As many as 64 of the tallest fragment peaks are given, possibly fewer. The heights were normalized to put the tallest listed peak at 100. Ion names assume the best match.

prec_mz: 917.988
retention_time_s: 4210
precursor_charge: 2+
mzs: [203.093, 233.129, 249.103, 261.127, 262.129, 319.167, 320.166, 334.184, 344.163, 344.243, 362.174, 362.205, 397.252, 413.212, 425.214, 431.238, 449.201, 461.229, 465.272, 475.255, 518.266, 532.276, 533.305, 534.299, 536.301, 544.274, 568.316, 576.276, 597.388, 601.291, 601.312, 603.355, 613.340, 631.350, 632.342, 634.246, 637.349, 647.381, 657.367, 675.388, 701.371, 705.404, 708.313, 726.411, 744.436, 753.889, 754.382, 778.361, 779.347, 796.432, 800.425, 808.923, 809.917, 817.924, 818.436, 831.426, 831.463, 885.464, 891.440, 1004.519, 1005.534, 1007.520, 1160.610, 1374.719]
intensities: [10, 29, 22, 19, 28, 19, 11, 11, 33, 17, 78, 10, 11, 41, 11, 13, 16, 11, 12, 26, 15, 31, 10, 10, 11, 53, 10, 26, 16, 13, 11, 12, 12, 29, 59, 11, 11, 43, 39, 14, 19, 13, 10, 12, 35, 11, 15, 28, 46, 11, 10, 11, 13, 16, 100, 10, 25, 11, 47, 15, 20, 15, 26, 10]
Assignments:
413.212	y3 +EHK
576.276	y4 +Y
778.361	y6 +AM
891.440	y7 +I
1004.519	y8 +L
1160.610	y10 +GV
637.349	y11^2 +L
1374.719	y12 +T
817.924	y14^2 +P(+15.99)F
831.463	b8
808.923	y14-H2O^2
544.274	b5-H2O
657.367	b6-H2O
362.205	internal FTL
449.201	internal SP(+15.99)FT
475.255	internal P(+15.99)FTL
532.276	internal P(+15.99)FTLG
Peptide call: LSP(+15.99)FTLGVLIAMYEHK (confidence 75%)
Precursor neutral mass: 1833.961 Da

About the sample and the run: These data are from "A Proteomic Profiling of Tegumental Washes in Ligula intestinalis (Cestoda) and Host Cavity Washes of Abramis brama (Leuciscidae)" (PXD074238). Experimental condition: extract: PBS wash with protease inhibitors. Proteolysis was carried out with trypsin. Acquisition instrument: timsTOF Pro.